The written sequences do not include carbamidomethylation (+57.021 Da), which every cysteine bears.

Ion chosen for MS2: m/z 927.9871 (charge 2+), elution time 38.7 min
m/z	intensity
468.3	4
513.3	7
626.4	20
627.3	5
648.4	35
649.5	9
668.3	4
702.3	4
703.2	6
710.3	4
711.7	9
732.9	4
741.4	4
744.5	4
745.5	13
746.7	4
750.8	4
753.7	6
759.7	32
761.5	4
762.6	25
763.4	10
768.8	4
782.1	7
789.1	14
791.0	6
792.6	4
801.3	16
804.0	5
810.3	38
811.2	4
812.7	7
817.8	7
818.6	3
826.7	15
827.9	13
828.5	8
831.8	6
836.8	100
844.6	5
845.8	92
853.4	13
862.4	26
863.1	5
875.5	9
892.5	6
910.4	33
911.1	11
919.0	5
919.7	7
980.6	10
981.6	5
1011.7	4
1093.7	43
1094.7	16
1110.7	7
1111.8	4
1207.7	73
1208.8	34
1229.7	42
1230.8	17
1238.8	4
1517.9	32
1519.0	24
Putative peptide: DFHLLPSGIINPNVTAF
Certainty: 99%
Other contenders: nothing close
Elemental formula: C87H131N21O24
Precursor error: -4.3 ppm
Matched intensity: 59%
Bonds covered: 8 of 16
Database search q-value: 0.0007
Protein match: Adenylosuccinate synthetase isozyme 2 (ADSS2, P30520)
Peaks accounted for: [(648.4, "y6"), (762.6, "y7"), (875.5, "y8"), (1229.7, "y12"), (513.3, "b4"), (626.4, "b5"), (980.6, "b9"), (1093.7, "b10"), (1207.7, "b11"), (1517.9, "b14"), (759.7, "b14^2"), (810.3, "b15^2"), (845.8, "b16^2"), (744.5, "y7-18"), (792.6, "b7-18"), (919.0, "p-18^2"), (627.3, "b5 M+1"), (649.5, "y6 M+1"), (763.4, "y7 M+1"), (981.6, "b9 M+1"), (1094.7, "b10 M+1"), (1208.8, "b11 M+1"), (1230.8, "y12 M+1"), (1519.0, "b14 M+1")]

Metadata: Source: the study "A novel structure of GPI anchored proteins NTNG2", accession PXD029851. Sample source (organism): Homo sapiens. Recorded for this sample: strain: Expi293F; material: purified protein from PI-PLC-released cell supernatant; genotype: transient expression of HA-NTNG2; extract: HA affinity purification, in-gel chymotrypsin digest. The peptides come from proteins digested with chymotrypsin. Run on LTQ Orbitrap Velos. Fragments were measured at unit resolution, so match them within 0.5 m/z.